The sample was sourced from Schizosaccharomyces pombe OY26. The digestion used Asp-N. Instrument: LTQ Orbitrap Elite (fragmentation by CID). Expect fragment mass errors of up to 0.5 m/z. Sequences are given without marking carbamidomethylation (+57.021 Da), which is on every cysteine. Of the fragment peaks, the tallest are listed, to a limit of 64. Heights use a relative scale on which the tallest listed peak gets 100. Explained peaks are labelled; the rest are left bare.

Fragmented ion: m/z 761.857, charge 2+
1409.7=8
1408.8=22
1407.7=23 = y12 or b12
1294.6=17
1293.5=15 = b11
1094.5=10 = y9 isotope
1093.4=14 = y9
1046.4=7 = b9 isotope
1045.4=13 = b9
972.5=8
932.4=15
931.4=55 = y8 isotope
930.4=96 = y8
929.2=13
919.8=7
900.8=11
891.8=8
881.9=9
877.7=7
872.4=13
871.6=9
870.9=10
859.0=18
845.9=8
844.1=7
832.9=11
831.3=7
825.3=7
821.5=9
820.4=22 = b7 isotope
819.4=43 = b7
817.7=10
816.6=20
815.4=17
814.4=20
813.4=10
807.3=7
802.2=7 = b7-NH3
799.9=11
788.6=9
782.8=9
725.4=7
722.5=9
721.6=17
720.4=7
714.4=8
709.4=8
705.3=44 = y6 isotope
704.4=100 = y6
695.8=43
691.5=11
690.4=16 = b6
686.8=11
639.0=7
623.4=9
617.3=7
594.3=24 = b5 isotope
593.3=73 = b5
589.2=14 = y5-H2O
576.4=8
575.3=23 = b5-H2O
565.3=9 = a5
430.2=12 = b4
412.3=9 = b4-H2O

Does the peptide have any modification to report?
No.

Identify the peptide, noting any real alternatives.
DSKVYPEPETFNP
Reliability: 0.99

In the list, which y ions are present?
y6, y8 and y9.

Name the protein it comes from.
C-22 sterol desaturase ERG5 (erg5, O13820), residues 423 to 435.

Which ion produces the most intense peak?
Peak at m/z 704.4, assigned y6: the last 6 residues (PETFNP), charge 1+.

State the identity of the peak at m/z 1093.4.
m/z 1093.4: y9, the last 9 residues (YPEPETFNP), charge 1+.